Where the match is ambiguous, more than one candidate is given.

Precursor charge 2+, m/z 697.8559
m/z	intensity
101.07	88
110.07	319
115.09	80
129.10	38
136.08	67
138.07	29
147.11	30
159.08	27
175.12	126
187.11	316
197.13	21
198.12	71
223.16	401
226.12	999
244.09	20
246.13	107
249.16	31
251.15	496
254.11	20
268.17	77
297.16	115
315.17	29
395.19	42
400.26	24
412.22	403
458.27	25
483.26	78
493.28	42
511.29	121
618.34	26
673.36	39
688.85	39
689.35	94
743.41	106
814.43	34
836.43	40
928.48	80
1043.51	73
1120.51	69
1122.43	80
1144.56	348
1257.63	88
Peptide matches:
- HLTDNAGPTEALR (0.99)
Calculated mass: 1393.6950 Da
Precursor mass error: +1.6 ppm
Source protein: histidine kinase (MXAN_3290, Q1D784)
Residues: 16-28
Protein's organism: Myxococcus xanthus
Order not shown by the fragments: G7-L12
Peaks accounted for:
226.12  int(AGP)
251.15  b2
223.16  a2
1144.56  y11
110.07  imm. H
175.12  y1
743.41  y7
689.35  prec-NH3(2+)
1257.63  y12
928.48  y9
1043.51  y10
688.85  prec-H2O(2+)
814.43  y8

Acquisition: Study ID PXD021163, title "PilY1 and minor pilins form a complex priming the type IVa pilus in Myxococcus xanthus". This one is from Myxococcus xanthus DK 1622. Sample conditions: strain: DK1622 derivative. Protease: trypsin. The data come from Q Exactive.